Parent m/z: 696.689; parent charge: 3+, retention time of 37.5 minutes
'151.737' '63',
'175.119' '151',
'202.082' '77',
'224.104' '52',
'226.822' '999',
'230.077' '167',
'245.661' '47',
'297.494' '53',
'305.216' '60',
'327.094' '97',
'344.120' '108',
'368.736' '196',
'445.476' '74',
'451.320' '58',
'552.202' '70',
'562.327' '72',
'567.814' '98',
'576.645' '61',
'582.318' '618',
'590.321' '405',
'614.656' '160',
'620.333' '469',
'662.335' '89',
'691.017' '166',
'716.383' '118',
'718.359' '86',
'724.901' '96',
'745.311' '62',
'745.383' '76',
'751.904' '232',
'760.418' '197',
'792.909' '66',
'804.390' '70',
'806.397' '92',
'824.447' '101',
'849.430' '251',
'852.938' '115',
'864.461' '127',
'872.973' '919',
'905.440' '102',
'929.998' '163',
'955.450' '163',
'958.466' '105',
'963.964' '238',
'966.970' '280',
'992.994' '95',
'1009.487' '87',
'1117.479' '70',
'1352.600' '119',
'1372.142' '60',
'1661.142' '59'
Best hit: NDNPQAASRPWDK(+304.21)ER (firm)
Molecular formula: C82[13C]7H139N27[15N]2O29
Bonds covered: 8 of 14
Observed mass: 2087.045 Da
Peaks accounted for: {"175.119": "y_1", "202.082": "a_2", "230.077": "b_2", "305.216": "tag ion", "327.094": "b_3-NH3", "344.120": "b_3", "368.736": "y_3²⁺", "552.202": "b_5-NH3", "567.814": "y_6²⁺", "582.318": "y_12³⁺", "620.333": "y_13³⁺", "691.017": "precursor-NH3³⁺", "716.383": "y_9-NH3²⁺", "724.901": "y_9²⁺", "751.904": "y_10-NH3²⁺", "760.418": "y_10²⁺", "824.447": "y_11²⁺", "864.461": "y_12-NH3²⁺", "872.973": "y_12²⁺", "929.998": "y_13²⁺", "1352.600": "b_12"}

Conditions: Peptides were produced with trypsin as the protease. Acquisition was done on Orbitrap Fusion Lumos.